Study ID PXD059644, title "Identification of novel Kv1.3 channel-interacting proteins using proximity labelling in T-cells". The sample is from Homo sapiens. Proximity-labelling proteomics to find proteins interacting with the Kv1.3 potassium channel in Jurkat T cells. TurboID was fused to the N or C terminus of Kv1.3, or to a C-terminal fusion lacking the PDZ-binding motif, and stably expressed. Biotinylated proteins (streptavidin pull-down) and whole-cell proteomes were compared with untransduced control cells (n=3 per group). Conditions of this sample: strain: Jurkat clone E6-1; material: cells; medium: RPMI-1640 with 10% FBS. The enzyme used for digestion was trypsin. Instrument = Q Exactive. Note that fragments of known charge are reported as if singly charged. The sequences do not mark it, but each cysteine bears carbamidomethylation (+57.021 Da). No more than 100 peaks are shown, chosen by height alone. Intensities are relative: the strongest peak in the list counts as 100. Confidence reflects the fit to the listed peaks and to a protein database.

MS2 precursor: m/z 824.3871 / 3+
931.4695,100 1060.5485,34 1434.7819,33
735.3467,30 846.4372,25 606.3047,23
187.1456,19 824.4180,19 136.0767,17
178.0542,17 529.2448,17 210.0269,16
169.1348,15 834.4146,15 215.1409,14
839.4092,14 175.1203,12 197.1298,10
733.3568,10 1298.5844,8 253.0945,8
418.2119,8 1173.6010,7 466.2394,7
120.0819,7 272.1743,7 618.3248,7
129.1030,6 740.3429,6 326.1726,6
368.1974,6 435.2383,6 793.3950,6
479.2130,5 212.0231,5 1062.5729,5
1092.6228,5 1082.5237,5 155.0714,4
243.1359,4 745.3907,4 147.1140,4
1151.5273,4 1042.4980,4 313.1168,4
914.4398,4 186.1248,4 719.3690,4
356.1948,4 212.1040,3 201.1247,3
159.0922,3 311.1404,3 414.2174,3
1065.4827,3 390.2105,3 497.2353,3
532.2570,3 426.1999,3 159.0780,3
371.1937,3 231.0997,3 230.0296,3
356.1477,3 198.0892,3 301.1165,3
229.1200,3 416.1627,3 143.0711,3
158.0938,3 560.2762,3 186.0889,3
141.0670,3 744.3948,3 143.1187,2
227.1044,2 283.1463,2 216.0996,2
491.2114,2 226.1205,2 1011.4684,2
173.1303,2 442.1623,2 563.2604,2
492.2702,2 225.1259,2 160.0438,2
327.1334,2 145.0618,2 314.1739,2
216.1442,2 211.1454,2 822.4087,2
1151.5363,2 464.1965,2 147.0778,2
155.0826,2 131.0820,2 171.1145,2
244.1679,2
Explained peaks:
175.1203	y1 +R
435.2383	y3 +PY
606.3047	y5 +GN
735.3467	y6 +E
834.4146	y7 +V
931.4695	y8 +P
466.2394	y8^2
1173.6010	y10 +LE
414.2174	b3 +LYH
529.2448	b4 +D
740.3429	b6 +PN
839.4092	b7 +V
1011.4684	b9 +N(deam)G
1298.5844	b12 +GTE
158.0938	y1-NH3
418.2119	y3-NH3
532.2570	y4-NH3
914.4398	y8-NH3
1042.4980	y9-H2O
1151.5273	b11-H2O
131.0820	GT-CO internal
141.0670	GT-H2O internal
159.0780	GT internal
169.1348	PV-CO internal
197.1298	PV internal
198.0892	GGT-H2O internal
201.1247	VE-CO internal
212.1040	PN internal
215.1409	EL-CO internal
216.0996	GGT internal
225.1259	EL-H2O internal
227.1044	EP internal
229.1200	VE internal
231.0997	TE internal
243.1359	EL internal
253.0945	HD internal
301.1165	EGN internal
326.1726	EPV internal
327.1334	DPN internal
416.1627	YHD internal
426.1999	DPNV internal
136.0767	immonium Y
216.1442	EL-CO internal isotope
First choice: LYHDPNVN(deam)GGTELEPVEGNPYR
Estimated confidence: probable, 95%
Modified residues: deamidation on N8 | Precursor mass error: -0.2 ppm | Intensity explained: 54% | Bonds covered: 12 of 21 | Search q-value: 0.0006 | From protein: Nuclear pore complex protein Nup107 (NUP107, P57740) | Position in protein: 383-404 | Protein's organism: Homo sapiens | Precursor neutral mass: 2470.139 Da